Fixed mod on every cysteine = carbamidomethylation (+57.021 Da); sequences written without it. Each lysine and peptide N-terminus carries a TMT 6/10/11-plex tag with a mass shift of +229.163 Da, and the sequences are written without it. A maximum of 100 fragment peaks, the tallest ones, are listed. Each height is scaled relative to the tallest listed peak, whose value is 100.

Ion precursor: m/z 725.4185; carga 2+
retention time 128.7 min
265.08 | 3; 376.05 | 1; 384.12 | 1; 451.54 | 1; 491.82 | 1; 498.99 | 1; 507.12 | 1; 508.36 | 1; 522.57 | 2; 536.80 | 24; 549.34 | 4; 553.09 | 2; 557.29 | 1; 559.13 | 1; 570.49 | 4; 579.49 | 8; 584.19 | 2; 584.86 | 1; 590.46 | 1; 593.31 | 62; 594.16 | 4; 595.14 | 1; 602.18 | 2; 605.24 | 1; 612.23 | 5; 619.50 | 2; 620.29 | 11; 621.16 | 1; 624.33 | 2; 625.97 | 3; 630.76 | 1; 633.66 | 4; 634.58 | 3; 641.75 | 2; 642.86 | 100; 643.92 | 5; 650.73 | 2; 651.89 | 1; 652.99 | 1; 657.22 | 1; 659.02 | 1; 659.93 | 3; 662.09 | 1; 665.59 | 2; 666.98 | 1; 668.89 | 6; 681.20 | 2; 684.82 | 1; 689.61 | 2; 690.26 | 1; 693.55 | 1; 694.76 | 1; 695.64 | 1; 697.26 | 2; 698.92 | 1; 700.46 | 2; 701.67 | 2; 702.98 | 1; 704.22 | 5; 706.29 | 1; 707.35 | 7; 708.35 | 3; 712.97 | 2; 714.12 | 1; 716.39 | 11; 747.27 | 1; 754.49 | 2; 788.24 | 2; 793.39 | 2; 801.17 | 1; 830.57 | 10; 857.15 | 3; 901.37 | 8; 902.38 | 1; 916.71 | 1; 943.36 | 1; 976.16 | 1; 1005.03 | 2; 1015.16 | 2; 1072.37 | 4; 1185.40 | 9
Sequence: NYLPAINGIVF 0.85
Chemical formula: C67[13C]4H109N14[15N]O17; Theoretical neutral mass: 1448.8230 Da; Precursor mass error: -0.4 ppm; Share of listed intensity explained: 16%; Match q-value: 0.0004
Fragment ions: 265.08 = y2, 549.34 = y5, 620.29 = b3, 621.16 = b3 iso1, 716.39 = p-H2O++, 788.24 = b5, 830.57 = y8, 901.37 = b6, 902.38 = b6 iso1, 1072.37 = b8, 1185.40 = b9

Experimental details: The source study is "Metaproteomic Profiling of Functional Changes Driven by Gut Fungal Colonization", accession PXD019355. The sample is from Mus musculus. Experimental condition: material: jejunal tissue. The digesting enzyme was trypsin. Tandem mass spectra were obtained on Orbitrap Fusion Lumos by means of CID fragmentation. Fragments were measured at unit resolution, so match them within 0.5 m/z.